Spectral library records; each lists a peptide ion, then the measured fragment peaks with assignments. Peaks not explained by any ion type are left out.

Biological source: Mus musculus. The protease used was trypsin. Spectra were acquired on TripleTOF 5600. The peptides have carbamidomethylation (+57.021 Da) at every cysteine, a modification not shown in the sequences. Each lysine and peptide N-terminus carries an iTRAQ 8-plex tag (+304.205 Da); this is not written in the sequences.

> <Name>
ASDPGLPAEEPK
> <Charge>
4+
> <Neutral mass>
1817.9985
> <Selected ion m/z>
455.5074
- 845.474|30 [b_6]
- 732.387|90 [b_5]
- 659.398|15 [y_3-H2O]
- 578.307|100 [b_3]
- 560.304|23 [b_3-H2O]
- 548.365|90 [y_2]
- 463.289|18 [b_2]
- 451.312|82 [y_1]
- 445.272|16 [b_2-H2O]
- 427.183|20 [int(PAEE)]
- 376.251|60 [b_1]
- 298.140|53 [int(PAE)]
- 102.054|19 [immonium E]
ID confidence: almost certain

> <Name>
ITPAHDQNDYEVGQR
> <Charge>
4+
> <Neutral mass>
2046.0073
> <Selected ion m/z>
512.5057
- 1296.641|33 [b_9]
- 687.428|38 [b_4]
- 588.309|50 [y_5]
- 570.294|19 [y_5-H2O]
- 519.337|47 [b_2]
- 501.330|24 [b_2-H2O]
- 459.266|100 [y_4]
- 421.180|22 [int(PAHD)]
- 360.197|85 [y_3]
- 305.209|98 [cleaved tag]
- 175.118|75 [y_1]
- 136.075|87 [immonium Y]
- 110.072|74 [immonium H]
ID confidence: almost certain

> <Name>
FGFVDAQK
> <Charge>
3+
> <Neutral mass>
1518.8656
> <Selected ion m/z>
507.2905
- 870.454|41 [b_5]
- 765.448|15 [y_4]
- 755.440|16 [b_4]
- 656.367|100 [b_3]
- 650.414|16 [y_3]
- 633.378|9 [y_3-NH3]
- 628.370|62 [a_3]
- 579.372|14 [y_2]
- 562.347|24 [y_2-NH3]
- 509.299|89 [b_2]
- 481.298|14 [a_2]
- 452.278|63 [b_1]
- 451.312|83 [y_1]
- 424.280|30 [a_1]
- 317.194|41 [y_3-NH3^2]
- 305.210|35 [cleaved tag]
ID confidence: almost certain